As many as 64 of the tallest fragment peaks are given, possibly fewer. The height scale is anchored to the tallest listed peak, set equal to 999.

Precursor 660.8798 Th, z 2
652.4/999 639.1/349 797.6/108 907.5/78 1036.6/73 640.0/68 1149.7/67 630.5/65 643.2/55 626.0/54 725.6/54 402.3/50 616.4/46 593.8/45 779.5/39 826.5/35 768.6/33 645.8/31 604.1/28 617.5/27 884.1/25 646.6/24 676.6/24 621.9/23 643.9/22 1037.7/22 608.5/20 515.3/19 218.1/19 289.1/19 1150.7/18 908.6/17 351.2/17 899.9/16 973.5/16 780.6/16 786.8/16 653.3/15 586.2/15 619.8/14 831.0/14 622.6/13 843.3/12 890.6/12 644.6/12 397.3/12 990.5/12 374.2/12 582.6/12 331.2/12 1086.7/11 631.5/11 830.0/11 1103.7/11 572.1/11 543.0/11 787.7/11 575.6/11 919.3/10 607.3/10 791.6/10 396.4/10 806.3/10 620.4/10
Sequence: [Carbamyl]-KIEQYTIALAK
Probability correct: 80%
Next best: K[Carbamyl]IEQYTIALAK (10%)
The fragments leave the site open.
Species: Bacillus subtilis
Assignments (best match): 907.5 = y8, 1036.6 = y9, 1149.7 = y10, 402.3 = y4, 616.4 = y6, 779.5 = y7, 1037.7 = y9 M+1, 1150.7 = y10 M+1, 908.6 = y8 M+1, 780.6 = y7 M+1

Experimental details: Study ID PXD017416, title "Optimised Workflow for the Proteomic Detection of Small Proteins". Organism(s): Bacillus subtilis subsp. subtilis str. 168. Cells sonicated; optional small-protein enrichment on 8.5 nm pore styrene-divinylbenzene resin; TCEP/iodoacetamide; digestion with trypsin, Lys-C or Arg-C (RapiGest in main experiment); C18 tips; nanoLC C18 20 cm; top20 CID on Orbitrap Elite or top10 HCD on Q Exactive. The protein sample was treated with trypsin for digestion. Fragmentation: CID. Expect fragment mass errors of up to 0.5 m/z.